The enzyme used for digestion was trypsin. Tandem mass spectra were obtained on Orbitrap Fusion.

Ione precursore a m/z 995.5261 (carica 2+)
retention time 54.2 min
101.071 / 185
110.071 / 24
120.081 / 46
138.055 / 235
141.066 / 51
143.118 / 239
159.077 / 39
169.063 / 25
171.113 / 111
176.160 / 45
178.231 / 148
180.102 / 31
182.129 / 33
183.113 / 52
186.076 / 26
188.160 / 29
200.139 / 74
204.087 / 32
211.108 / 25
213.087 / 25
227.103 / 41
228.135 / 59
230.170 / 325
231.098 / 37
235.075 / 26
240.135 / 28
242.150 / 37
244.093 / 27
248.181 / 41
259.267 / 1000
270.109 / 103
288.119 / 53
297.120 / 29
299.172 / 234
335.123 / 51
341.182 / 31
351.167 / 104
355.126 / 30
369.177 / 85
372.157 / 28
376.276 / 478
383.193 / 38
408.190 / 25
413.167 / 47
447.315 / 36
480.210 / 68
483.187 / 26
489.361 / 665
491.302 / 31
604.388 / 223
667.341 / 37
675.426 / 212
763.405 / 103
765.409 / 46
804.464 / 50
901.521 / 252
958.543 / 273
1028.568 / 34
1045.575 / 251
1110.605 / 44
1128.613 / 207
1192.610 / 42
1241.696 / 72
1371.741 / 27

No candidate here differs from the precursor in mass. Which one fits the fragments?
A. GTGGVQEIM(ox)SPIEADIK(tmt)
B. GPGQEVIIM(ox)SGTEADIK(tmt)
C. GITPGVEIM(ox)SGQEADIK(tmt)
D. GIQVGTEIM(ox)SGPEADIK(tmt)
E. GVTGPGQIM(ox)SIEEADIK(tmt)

The answer is D. Compare the matched b and y ions: 6 for A, 5 for B, 6 for C, 11 for D and 5 for E.

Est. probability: 0.99
Ion assignments:
- 489.361: y2
- 376.276: y1
- 230.170: tag ion
- 958.543: y7
- 901.521: y6
- 1045.575: y8
- 143.118: a2
- 299.172: b3
- 604.388: y3
- 675.426: y4
- 1128.613: y9-CH4SO
- 101.071: imm Q
- 171.113: b2
- 270.109: GTE-H2O internal
- 200.139: QV-CO internal
- 1241.696: y10-CH4SO
- 228.135: QV internal
- 288.119: GTE internal
- 141.066: GT-H2O internal
- 804.464: y5
- 413.167: PEAD internal
- 1192.610: y9
- 227.103: PE internal
- 159.077: GT internal
- 231.098: TE internal
- 667.341: b7-H2O
- 242.150: IQ internal
- 235.075: M(ox)S internal
- 213.087: TE-H2O internal